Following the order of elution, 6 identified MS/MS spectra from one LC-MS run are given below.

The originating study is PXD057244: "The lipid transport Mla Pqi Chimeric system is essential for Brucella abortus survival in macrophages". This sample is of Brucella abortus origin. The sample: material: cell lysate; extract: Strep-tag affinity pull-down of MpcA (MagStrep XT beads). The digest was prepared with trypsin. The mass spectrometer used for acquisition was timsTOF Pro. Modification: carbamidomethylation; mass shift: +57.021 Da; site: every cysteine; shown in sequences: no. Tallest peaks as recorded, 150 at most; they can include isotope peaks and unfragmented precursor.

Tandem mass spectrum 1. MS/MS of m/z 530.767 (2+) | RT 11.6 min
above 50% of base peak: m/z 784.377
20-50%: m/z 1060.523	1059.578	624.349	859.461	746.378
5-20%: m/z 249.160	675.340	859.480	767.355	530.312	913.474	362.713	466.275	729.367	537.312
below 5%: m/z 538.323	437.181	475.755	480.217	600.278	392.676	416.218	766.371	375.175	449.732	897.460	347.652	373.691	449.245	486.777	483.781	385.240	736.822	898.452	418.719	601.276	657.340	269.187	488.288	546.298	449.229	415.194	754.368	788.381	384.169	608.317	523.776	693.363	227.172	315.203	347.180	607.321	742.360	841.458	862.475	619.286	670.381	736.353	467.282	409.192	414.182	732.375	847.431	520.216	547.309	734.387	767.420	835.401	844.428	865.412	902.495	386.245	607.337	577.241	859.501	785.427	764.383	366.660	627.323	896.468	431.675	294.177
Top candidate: YICSAYKR (confidence 99%)
Mods: only the fixed ones
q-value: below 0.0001
Annotation: 784.377 is y6; 1060.523 is precursor; 624.349 is y5; 249.160 is a2; 767.355 is y6-NH3; 466.275 is y3; 537.312 is y4; 437.181 is b3; 766.371 is y6-H2O; 897.460 is y7; 449.245 is y3-NH3; 449.229 is y7²⁺; 607.321 is y5-NH3; 467.282 is y3 isotope; 409.192 is a3; 577.241 is b5-H2O
Another precursor seems to contribute: SILAERNEK, 2+, precursor 530.29. Ions: 385.240 is b4; 546.298 is y4; 670.381 is b6; 675.340 is y5; 746.378 is y6; 859.461 is y7; 913.474 is b8

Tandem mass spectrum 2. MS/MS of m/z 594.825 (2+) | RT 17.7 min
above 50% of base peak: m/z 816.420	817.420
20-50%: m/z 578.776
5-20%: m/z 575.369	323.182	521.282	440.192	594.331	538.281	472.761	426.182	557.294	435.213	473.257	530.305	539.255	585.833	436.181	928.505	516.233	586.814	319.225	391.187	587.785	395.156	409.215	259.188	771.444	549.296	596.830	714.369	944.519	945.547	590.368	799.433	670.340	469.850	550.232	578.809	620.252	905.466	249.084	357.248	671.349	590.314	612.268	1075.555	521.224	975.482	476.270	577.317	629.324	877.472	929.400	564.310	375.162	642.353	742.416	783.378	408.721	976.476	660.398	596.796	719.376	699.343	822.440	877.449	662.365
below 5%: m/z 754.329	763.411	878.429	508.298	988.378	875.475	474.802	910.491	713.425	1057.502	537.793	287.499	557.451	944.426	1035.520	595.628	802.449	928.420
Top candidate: LMKPQDTLSR (confidence 90%)
Mods: none
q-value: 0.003
Annotation: 816.420 is y7; 817.420 is y7 isotope; 538.281 is y9²⁺; 472.761 is y8²⁺; 944.519 is y8; 1075.555 is y9

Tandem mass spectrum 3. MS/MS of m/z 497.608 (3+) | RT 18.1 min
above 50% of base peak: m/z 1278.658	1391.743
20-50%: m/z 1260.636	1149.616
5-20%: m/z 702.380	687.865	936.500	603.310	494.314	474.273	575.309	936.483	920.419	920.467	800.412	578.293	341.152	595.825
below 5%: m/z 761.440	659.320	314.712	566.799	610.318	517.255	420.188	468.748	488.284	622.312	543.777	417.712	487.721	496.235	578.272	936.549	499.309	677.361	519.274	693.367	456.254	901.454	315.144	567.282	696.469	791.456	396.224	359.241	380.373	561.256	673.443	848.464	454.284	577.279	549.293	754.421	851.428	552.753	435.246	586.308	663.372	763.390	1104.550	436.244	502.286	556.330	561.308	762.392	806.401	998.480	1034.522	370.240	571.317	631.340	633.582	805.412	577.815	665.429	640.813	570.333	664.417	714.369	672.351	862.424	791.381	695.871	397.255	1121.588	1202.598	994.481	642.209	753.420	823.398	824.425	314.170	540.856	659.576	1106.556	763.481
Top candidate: VIEGRPHVEDAIR (confidence 99%)
Mods: none
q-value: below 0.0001
Annotation: 1278.658 is y11; 1391.743 is y12; 1260.636 is y11-H2O; 1149.616 is y10; 702.380 is y6; 687.865 is y12-NH3²⁺; 603.310 is y5; 474.273 is y4; 575.309 is y10²⁺; 936.483 is y8; 566.799 is b10²⁺; 468.748 is y8²⁺; 456.254 is y4-H2O; 359.241 is y3

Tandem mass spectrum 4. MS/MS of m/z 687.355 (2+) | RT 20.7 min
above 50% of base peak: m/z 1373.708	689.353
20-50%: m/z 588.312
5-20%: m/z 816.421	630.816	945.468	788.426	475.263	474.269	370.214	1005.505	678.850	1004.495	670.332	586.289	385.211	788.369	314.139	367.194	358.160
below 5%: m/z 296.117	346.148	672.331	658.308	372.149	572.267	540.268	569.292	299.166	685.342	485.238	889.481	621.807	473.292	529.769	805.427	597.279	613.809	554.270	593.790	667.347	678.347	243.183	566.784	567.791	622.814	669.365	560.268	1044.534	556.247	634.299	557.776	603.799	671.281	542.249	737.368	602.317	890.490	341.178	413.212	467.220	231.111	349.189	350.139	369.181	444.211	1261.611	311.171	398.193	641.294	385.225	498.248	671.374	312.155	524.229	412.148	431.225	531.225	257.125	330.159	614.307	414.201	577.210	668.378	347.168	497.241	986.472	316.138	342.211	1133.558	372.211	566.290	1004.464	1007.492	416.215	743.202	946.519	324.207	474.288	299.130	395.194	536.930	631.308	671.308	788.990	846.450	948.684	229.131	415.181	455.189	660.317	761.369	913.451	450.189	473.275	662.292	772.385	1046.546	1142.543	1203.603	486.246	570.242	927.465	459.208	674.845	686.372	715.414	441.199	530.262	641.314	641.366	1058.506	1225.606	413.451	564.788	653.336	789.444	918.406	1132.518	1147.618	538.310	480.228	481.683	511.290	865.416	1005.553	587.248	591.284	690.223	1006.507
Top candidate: LGAGADTVSQGEIR (confidence 99%)
Mods: none
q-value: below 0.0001
Annotation: 1373.708 is precursor; 689.353 is y6; 630.816 is y13²⁺; 788.426 is y7; 474.269 is y4; 370.214 is b5; 1005.505 is y9 isotope; 678.850 is precursor-NH3²⁺; 1004.495 is y9; 586.289 is b7; 672.331 is y6-NH3; 299.166 is b4; 685.342 is b8; 485.238 is b6; 889.481 is y8; 621.807 is y13-H2O²⁺; 529.769 is y10-NH3²⁺; 593.790 is y12-NH3²⁺; 667.347 is b8-H2O; 678.347 is precursor-H2O²⁺; 566.784 is y11²⁺; 557.776 is y11-H2O²⁺; 602.317 is y5; 890.490 is y8 isotope; 467.220 is b6-H2O; 257.125 is internal GAGA; 986.472 is y9-H2O; 342.211 is a5; 416.215 is internal TVSQ; 772.385 is b9; 1203.603 is y12; 1058.506 is y10-NH3; 1006.507 is y9 2nd isotope

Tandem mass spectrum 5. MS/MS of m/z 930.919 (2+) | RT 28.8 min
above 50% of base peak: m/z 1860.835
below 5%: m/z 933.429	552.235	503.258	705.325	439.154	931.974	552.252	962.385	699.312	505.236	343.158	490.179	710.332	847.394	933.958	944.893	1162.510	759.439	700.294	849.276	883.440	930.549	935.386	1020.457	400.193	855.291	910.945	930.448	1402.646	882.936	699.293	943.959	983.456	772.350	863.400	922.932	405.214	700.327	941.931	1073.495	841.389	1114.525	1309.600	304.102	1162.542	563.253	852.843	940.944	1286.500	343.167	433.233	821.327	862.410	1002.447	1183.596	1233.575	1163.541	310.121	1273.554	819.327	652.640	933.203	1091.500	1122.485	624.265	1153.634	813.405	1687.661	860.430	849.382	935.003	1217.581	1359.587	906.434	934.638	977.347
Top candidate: HGDELFAASSVEDAEQR (confidence 90%)
Mods: none
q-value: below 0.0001
Annotation: 1860.835 is precursor; 933.429 is y8; 552.235 is b5; 503.258 is y4; 439.154 is b4; 699.312 is b6; 1162.510 is y11; 1020.457 is y9; 1073.495 is y10-H2O; 841.389 is b8; 1114.525 is b11; 1309.600 is y12; 1002.447 is y9-H2O; 1091.500 is y10

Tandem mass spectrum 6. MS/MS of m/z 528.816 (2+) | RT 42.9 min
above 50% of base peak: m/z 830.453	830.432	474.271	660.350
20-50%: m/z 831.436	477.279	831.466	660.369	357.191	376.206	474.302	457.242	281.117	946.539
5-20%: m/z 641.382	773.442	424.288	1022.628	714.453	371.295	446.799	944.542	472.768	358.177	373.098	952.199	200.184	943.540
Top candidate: LLGLWVAER (confidence 99%)
Mods: none
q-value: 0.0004
Annotation: 830.453 is y7; 474.271 is y4; 660.350 is y5; 357.191 is y3-H2O; 457.242 is y4-NH3; 773.442 is y6; 358.177 is y3-NH3; 943.540 is y8